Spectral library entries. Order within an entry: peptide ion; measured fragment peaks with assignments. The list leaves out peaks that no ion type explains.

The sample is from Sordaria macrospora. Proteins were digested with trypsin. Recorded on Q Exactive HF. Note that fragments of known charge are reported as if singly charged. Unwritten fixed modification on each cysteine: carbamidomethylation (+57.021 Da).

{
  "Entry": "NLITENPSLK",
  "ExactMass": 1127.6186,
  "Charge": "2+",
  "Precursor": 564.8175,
  "peak_mz": [84.081, 86.097, 87.056, 129.103, 130.087, 147.113, 183.113, 187.144, 200.140, 201.124, 215.139, 228.135, 341.219, 426.271, 444.282, 558.325, 687.369, 788.416, 901.500],
  "rel_int": [124, 594, 50, 242, 167, 284, 159, 44, 1000, 29, 57, 414, 159, 28, 296, 128, 140, 545, 400],
  "annotation": ["Imm-K-NH3", "Imm-L/I", "a1", "y1-H2O", "y1-NH3", "y1", "internal SL-H2O", "internal IT-CO", "a2", "internal SL", "internal IT", "b2", "b3", "y4-H2O", "y4", "y5", "y6", "y7", "y8"]
}
Conf.: 0.99

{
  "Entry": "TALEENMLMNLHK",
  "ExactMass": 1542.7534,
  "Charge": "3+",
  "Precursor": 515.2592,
  "peak_mz": [110.072, 129.102, 130.086, 145.097, 147.113, 173.092, 266.162, 397.257, 511.300, 642.341, 755.424, 886.468, 1129.546],
  "rel_int": [173, 247, 196, 1000, 188, 467, 168, 66, 202, 431, 354, 58, 97],
  "annotation": ["Imm-H", "y1-H2O", "y1-NH3", "a2", "y1", "b2", "y2-H2O", "y3", "y4", "y5", "y6", "y7", "y9"]
}
Conf.: 0.99